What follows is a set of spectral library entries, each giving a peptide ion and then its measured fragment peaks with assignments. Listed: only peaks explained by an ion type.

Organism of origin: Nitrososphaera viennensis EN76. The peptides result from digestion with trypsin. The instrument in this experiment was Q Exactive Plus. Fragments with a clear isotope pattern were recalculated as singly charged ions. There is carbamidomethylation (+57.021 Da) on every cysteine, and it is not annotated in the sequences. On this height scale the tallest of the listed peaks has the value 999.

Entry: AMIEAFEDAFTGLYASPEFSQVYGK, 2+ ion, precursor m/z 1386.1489
[203.085]=73 (b2)
[314.173]=73 (int(IEA))
[367.197]=685 (y3)
[466.266]=125 (y4)
[589.265]=70 (int(PEFSQ))
[681.357]=142 (y6)
[792.350]=81 (b7)
[828.418]=89 (y7)
[907.393]=104 (b8)
[978.442]=74 (b9)
[1054.531]=951 (y9)
[1141.549]=999 (y10)
[1212.589]=529 (y11)
[1375.651]=400 (y12)
[1545.755]=515 (y14)
[1646.812]=630 (y15)
[1793.894]=167 (y16)
Estimated confidence: secure, 99%